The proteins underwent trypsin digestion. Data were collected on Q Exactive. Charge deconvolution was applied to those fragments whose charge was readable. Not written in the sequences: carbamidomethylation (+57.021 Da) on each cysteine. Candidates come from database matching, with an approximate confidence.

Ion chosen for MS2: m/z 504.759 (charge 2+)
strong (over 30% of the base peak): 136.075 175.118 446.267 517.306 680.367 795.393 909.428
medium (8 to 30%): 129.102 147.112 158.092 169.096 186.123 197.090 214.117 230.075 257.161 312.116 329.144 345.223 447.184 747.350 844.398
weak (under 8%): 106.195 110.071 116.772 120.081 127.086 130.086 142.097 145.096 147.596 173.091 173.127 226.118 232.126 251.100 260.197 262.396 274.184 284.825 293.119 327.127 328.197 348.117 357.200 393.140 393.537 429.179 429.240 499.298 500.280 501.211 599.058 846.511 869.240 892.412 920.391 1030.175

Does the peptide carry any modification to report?
None.

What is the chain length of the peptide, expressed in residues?
Number of residues: 9.

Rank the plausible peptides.
VNDYATAVR 99%

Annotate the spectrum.
* 175.118 = y1
* 274.184 = y2
* 345.223 = y3
* 446.267 = y4
* 517.306 = y5
* 680.367 = y6
* 795.393 = y7
* 909.428 = y8
* 214.117 = b2
* 329.144 = b3
* 158.092 = y1-NH3
* 257.161 = y2-NH3
* 328.197 = y3-NH3
* 429.240 = y4-NH3
* 499.298 = y5-H2O
* 500.280 = y5-NH3
* 892.412 = y8-NH3
* 197.090 = b2-NH3
* 312.116 = b3-NH3
* 186.123 = a2
* 145.096 = AT-CO internal
* 173.091 = AT internal
* 230.075 = ND internal
* 393.140 = NDY internal
* 136.075 = imm Y

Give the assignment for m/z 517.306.
m/z 517.306 = y5; the last 5 residues (ATAVR), charge 1+.

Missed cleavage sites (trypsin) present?
No, none.